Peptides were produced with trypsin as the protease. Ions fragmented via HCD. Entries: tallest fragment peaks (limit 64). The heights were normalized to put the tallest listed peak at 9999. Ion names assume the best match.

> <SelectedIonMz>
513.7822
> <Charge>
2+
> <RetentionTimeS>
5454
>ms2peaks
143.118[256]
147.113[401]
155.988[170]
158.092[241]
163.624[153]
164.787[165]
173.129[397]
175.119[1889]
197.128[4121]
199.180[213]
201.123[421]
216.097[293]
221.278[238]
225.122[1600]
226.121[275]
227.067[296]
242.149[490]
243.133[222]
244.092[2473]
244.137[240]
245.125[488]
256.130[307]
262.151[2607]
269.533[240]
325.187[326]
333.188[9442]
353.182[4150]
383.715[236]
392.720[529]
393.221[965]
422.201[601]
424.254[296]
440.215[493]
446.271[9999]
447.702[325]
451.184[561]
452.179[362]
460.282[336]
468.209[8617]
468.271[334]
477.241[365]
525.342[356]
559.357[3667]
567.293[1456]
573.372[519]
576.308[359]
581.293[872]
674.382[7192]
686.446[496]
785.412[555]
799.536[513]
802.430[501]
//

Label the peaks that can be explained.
[(175.12, "y1 +R"), (262.15, "y2 +S"), (333.19, "y3 +A"), (446.27, "y4 +L"), (559.36, "y5 +L"), (674.38, "y6 +D"), (225.12, "b2 +[-17.0265]-QI"), (353.18, "b3 +Q"), (468.21, "b4 +D"), (581.29, "b5 +L"), (158.09, "y1-17"), (244.14, "y2-18"), (245.13, "y2-17"), (785.41, "y7-17"), (392.72, "y7-18^2+"), (451.18, "b4-17"), (197.13, "a2"), (325.19, "a3"), (440.22, "a4"), (216.10, "internal QD-28"), (242.15, "internal IQ"), (244.09, "internal QD")]

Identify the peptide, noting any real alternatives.
[-17.0265]-QIQDLLASR
Confidence: 99%

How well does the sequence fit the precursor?
Error in ppm: -0.7 (calculated m/z 513.7826).